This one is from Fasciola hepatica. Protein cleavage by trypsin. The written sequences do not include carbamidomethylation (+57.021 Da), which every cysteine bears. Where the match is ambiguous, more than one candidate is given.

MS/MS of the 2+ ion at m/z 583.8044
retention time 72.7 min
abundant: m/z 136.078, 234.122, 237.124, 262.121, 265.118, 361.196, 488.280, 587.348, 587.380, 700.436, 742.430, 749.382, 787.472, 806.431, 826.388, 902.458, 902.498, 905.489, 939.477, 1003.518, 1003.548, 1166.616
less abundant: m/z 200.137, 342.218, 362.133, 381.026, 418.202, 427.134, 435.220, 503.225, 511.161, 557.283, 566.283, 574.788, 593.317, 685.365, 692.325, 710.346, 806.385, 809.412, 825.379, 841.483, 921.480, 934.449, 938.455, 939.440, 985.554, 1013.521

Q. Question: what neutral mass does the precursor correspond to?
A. 1165.594 Da = 2 × (m/z − 1.00728).

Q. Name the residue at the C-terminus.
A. R, that is, arginine.

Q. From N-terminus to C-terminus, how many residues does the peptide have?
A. Residues: 10.

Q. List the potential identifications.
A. YTDSIVELAR
ID confidence: 0.99
Other contenders: nothing close

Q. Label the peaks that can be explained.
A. 488.280 y4; 587.348 y5; 700.436 y6; 787.472 y7; 902.498 y8; 1003.548 y9; 265.118 b2; 342.218 y3-NH3; 362.133 b3-H2O; 237.124 a2; 136.078 Imm-Y

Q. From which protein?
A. Ataxia telangiectasia mutated family protein (D915_008653, A0A2H1BYC6), residues 72 to 81.

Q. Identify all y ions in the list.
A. y4, y5, y6, y7, y8 and y9.

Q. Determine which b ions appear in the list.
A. b2.

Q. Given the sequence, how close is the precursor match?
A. The calculated value is m/z 583.8062, and the resulting error is -3.1 ppm.